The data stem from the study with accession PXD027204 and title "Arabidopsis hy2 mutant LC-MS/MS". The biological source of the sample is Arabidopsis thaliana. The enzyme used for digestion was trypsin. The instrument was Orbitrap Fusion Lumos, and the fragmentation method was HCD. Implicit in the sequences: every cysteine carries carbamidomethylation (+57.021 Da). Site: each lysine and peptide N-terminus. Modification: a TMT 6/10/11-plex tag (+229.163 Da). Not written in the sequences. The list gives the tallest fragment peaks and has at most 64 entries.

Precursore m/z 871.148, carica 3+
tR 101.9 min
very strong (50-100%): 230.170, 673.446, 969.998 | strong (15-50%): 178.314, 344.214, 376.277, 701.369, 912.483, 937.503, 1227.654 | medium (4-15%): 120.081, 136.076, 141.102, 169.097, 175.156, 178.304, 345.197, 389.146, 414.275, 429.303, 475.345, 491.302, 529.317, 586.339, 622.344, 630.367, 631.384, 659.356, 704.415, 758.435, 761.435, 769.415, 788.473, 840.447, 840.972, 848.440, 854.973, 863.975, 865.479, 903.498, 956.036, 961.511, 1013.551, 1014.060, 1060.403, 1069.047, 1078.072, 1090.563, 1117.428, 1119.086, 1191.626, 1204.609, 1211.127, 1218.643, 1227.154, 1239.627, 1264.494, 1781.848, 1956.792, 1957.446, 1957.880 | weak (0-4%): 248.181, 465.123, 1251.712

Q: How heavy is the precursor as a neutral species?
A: 2610.422 Da = 3 × (m/z − 1.00728).

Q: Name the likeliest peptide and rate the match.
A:
#1 NIEDFLENFKDDPTVK (confident, 99%)

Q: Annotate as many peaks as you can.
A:
376.277,y_1
475.345,y_2
673.446,y_4
788.473,y_5
903.498,y_6
704.415,y_8^2
761.435,y_9^2
956.036,y_12^2
1013.551,y_13^2
1078.072,y_14^2
344.214,b_1
586.339,b_3
701.369,b_4
848.440,b_5
1090.563,b_7
1204.609,b_8
854.973,b_10^2
912.483,b_11^2
969.998,b_12^2
1069.047,b_14^2
429.303,a_2
865.479,parent-NH3^3
120.081,immonium F
230.170,intact tag
1014.060,y_13^2 M+1

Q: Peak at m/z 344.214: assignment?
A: The ion b_1 accounts for m/z 344.214: the first residue (N), charge 1+.